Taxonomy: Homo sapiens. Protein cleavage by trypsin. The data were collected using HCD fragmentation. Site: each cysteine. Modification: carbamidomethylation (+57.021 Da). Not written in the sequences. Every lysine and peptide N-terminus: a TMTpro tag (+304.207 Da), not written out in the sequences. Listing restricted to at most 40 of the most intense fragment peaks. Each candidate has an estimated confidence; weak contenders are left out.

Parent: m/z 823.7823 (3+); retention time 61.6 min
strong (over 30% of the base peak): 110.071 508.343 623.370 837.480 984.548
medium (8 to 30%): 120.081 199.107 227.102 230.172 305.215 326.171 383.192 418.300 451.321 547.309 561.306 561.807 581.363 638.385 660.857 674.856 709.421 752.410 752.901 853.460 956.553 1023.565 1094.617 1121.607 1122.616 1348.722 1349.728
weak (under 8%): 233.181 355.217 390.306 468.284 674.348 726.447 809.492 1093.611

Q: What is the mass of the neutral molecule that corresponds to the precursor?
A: Subtract 1.00728 from the m/z and multiply the result by 3: 2468.325 Da.

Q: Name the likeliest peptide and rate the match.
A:
1. LYGAQFHPEVGLTEN(deam)GK, near certain

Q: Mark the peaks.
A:
110.071 → H immonium
120.081 → F immonium
199.107 → internal PE-CO
227.102 → internal PE
305.215 → whole tag
326.171 → internal PEV
383.192 → internal PEVG
390.306 → a1
418.300 → b1
451.321 → y1
508.343 → y2
561.306 → b7++
561.807 → b7++ isotope
581.363 → b2
623.370 → y3
638.385 → b3
674.348 → b9++
709.421 → b4
752.410 → y4
837.480 → b5
853.460 → y5
956.553 → a6
984.548 → b6
1023.565 → y7
1093.611 → a7
1094.617 → a7 isotope
1121.607 → b7
1348.722 → y10
1349.728 → y10 isotope